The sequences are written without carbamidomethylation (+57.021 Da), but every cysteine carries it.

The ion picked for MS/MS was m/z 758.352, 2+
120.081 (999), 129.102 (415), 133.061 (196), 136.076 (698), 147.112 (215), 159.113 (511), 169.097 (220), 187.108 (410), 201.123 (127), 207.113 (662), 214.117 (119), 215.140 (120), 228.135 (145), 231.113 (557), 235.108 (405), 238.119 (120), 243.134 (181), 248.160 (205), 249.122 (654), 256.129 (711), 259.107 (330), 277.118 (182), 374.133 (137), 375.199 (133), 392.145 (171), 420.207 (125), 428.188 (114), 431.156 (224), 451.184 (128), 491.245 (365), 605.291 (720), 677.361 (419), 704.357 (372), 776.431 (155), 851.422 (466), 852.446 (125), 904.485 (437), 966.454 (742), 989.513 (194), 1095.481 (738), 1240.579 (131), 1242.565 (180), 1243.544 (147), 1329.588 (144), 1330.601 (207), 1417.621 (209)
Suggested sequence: VSSFEDFVNAGDTK
Assignment confidence: 0.99
Molecular formula: C66H98N16O25
Bonds covered: 11 of 13
From protein: Long-chain-fatty-acid--CoA ligase (ACS1, B8BRF3)
Position in protein: 96-109
Precursor neutral mass: 1514.689 Da
Order not shown by the fragments: V1-S2, G11-D12
Peak assignments: [(120.081, "imm. F"), (129.102, "y1-H2O"), (147.112, "y1"), (159.113, "a2"), (169.097, "b2-H2O"), (187.108, "b2"), (207.113, "internal SF-CO"), (214.117, "internal VN"), (235.108, "internal SF"), (248.160, "y2"), (249.122, "internal FE-CO"), (256.129, "b3-H2O"), (259.107, "internal FE-H2O"), (277.118, "internal FE"), (374.133, "internal FED-H2O"), (392.145, "internal FED"), (420.207, "y4"), (451.184, "internal SSFE"), (491.245, "y5"), (605.291, "y6"), (704.357, "y7"), (851.422, "y8"), (966.454, "y9"), (1095.481, "y10"), (1242.565, "y11"), (1329.588, "y12"), (1330.601, "y12 M+1")]

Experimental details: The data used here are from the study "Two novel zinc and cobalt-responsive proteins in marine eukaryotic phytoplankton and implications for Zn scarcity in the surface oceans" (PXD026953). Peptides were generated by digestion with trypsin. Which instrument? Q Exactive.